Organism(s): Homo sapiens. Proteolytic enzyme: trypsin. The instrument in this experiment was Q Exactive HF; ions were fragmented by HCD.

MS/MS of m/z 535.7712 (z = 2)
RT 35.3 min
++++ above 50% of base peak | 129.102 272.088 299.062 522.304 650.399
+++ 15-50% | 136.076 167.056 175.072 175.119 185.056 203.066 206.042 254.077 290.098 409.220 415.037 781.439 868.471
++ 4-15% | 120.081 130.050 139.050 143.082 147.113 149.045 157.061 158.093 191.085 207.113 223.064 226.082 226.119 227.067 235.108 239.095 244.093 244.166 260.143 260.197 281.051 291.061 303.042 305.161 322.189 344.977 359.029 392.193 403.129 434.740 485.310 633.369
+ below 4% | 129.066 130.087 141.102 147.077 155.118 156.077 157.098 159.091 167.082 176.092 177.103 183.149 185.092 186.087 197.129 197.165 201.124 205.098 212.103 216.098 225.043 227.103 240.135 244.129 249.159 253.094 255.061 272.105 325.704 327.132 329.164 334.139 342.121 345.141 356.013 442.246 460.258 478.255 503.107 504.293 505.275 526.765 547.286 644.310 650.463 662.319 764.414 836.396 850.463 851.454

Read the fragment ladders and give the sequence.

Charge 2+ and m/z 535.7712 put the neutral mass of the precursor at 1069.528 Da.

y ladder (C-terminus first), start = water + proton (19.018):
y1 175.119: +156.101 = R
y2 322.189: +147.070 = F
y3 409.220: +87.031 = S
y4 522.304: +113.084 = L/I
y5 650.399: +128.095 = K
y6 781.439: +131.040 = M
y7 868.471: +87.032 = S
Subtracting the last y ion from MH+: 202.06 = a gap, perhaps A + M, or C + V, or D + S

With a proton (1.007) as the starting point, the b ladder from the N-terminus reads:
b2 203.066: +202.059 = a gap, perhaps A + M, or C + V, or D + S
b3 290.098: +87.032 = S
b(n) 662.319: +372.221 = a gap, not read here
Interval from the last b ion to the full peptide (MH+ less H2O): 390.21 = a gap, not read here

Reading, N- to C-terminus: (202.059 Da)SMKLSFR (unresolved stretches are given as masses). Mass does not tell L from I, so L stands for either.

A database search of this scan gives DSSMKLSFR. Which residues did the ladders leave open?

DS weighs 202.059, for the gap of 202.059.
Whole peptide: calculated 1069.523 Da, measured 1069.528.

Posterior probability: 99%
Fragment matches:
mz,ion
175.119,y1
322.189,y2
409.220,y3
522.304,y4
650.399,y5
325.704,y5^2+
781.439,y6
868.471,y7
434.740,y7^2+
478.255,y8^2+
203.066,b2
290.098,b3
662.319,b6
158.093,y1-NH3
305.161,y2-NH3
392.193,y3-NH3
504.293,y4-H2O
505.275,y4-NH3
633.369,y5-NH3
764.414,y6-NH3
850.463,y7-H2O
185.056,b2-H2O
272.088,b3-H2O
403.129,b4-H2O
644.310,b6-H2O
175.072,a2
526.765,parent-H2O^2+
201.124,int. LS
207.113,int. SF-CO
235.108,int. SF
260.143,int. MK
460.258,int. SMKL
120.081,imm(F)